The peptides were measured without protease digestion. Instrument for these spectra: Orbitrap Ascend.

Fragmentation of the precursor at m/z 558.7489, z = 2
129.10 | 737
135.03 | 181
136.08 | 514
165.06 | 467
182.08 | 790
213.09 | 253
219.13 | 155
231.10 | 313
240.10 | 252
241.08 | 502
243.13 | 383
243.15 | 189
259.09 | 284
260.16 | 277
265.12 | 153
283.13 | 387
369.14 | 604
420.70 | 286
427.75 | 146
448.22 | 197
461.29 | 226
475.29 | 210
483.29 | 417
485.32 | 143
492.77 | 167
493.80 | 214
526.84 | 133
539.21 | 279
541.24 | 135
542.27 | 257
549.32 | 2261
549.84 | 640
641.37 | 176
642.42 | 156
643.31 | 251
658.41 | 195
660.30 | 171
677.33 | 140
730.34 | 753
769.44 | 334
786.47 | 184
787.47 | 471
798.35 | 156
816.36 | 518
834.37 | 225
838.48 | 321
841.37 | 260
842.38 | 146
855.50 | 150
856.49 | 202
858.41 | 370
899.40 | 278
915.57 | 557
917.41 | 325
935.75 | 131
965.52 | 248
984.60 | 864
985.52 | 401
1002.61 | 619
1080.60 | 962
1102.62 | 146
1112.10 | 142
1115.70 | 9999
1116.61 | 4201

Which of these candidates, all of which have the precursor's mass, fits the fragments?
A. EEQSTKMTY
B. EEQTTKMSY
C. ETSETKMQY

Answer: A, EEQSTKMTY. The matched b and y ions number 8 for A, 4 for B and 2 for C.

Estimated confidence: firm, 99%
Annotated peaks: imm. Y = 136.08 | y1 = 182.08 | a2 = 231.10 | b2-H2O = 241.08 | b2 = 259.09 | y2-H2O = 265.12 | y2 = 283.13 | b3-H2O = 369.14 | y7-H2O^2+ = 420.70 | y4 = 542.27 | y5 = 643.31 | y6 = 730.34 | b7-H2O = 816.36 | b7 = 834.37 | y7 = 858.41 | b8-H2O = 917.41